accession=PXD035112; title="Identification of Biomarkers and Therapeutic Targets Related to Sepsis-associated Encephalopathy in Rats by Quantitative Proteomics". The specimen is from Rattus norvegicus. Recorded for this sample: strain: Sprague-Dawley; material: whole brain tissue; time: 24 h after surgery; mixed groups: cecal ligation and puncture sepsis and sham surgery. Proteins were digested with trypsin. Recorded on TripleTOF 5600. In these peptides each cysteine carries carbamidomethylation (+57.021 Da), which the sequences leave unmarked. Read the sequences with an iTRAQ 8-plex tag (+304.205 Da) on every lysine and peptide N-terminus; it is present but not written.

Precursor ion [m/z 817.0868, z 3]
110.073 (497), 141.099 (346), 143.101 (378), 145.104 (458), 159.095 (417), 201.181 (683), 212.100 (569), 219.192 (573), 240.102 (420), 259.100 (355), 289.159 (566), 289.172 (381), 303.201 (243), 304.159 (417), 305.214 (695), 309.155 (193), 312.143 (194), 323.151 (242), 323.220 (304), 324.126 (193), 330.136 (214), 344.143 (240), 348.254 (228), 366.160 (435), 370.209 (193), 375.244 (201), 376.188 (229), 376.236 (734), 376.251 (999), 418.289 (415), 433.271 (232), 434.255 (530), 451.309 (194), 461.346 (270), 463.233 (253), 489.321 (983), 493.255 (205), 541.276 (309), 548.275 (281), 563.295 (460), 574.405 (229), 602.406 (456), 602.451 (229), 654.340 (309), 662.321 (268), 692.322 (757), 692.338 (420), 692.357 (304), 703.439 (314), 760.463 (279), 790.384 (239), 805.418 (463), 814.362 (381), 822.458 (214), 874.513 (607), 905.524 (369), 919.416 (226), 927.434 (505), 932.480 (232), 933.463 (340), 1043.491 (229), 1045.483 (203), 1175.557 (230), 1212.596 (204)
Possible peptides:
1. ALLTGNFESAVDLCLHDNR - strong
Modified residues: only the fixed ones | Formula: C98[13C]7H169N30[15N]O34S | Monoisotopic mass: 2448.2374 Da | Error: +0.5 ppm | Intensity explained: 22% | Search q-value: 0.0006 | Organism: Rattus norvegicus | Residues the ladder does not order: L2-N6, F7-S9, A10-D12, L15-D17, N18-R19
Assigned peaks:
b1: 376.25
cleaved tag: 305.21
b6: 874.51
y2: 289.16
y7: 927.43
H immonium: 110.07
y6: 814.36
y5: 654.34
a2: 461.35
a1: 348.25
y10: 1212.60